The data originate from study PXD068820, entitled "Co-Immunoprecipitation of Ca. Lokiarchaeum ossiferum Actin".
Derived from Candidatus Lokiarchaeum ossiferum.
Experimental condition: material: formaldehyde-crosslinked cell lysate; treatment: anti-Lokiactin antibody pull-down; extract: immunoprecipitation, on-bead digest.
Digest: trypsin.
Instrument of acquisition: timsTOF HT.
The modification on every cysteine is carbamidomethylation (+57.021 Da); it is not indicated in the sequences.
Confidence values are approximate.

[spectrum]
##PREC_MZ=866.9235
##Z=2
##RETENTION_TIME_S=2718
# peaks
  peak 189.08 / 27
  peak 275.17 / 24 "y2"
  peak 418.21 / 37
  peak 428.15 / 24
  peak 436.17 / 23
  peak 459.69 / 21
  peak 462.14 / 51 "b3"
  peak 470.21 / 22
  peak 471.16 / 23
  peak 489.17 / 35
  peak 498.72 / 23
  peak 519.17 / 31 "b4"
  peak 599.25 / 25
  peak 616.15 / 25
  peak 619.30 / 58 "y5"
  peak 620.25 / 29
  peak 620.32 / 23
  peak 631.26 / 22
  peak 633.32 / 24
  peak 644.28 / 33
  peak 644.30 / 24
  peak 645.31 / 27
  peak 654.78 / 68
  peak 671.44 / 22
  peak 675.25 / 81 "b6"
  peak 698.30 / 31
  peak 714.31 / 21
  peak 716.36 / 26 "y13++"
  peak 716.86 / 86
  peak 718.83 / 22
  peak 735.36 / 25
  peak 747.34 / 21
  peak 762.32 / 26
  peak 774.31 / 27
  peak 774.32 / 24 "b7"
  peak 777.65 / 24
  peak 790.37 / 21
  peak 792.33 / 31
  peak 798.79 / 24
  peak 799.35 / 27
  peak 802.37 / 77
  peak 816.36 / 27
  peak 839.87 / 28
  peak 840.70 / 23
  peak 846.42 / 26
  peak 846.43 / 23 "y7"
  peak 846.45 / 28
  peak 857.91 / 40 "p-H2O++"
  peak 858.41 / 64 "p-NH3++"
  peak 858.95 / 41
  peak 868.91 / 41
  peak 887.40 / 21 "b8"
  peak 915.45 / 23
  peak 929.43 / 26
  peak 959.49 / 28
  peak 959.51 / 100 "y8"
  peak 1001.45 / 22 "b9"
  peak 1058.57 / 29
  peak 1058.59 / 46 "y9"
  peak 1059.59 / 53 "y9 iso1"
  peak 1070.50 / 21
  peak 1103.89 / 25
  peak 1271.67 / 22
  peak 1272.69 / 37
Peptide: WDCGGVVLNIDTQQK (confidence 99%)
Formula: C74H117N21O25S
Calculated monoisotopic mass: 1731.8250 Da
Bonds covered: 9 of 14
Source protein: Acetate--CoA ligase [ADP-forming] I (NEF87_001703, A0ABY6HPG9)
Organism: Candidatus Lokiarchaeum
Neutral mass: 1731.832 Da
Order taken from the database: W1-D2, G5-V6, D11-Q13, Q14-K15